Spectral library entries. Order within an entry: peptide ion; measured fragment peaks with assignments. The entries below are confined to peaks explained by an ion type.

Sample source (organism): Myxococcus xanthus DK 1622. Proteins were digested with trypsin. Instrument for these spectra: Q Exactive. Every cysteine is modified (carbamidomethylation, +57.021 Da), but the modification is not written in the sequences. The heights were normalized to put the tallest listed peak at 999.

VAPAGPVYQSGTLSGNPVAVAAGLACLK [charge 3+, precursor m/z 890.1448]
197.129	324	internal PV
226.119	122	internal PAG
242.150	95	internal AVA
259.104	123	internal SGN
260.196	69	y2
268.166	502	b3
339.202	136	b4
367.234	113	internal PVAV
368.230	70	a5
396.223	159	b5
420.228	330	y3
422.242	221	internal PAGPV
438.271	65	internal PVAVA
491.266	327	y4
592.346	252	b7
604.352	112	y5
661.371	681	y6
732.407	620	y7
755.408	216	b8
803.445	853	y8
883.470	167	b9
902.513	660	y9
973.551	999	y10
1072.618	189	y11
1128.569	107	b12
1169.672	636	y12
1223.633	71	b13-18
1241.655	151	b13
1340.744	70	y14
1385.708	89	b15
1427.768	76	y15
1482.735	68	b16-17
1499.748	308	b16
Confidence: very high, 98%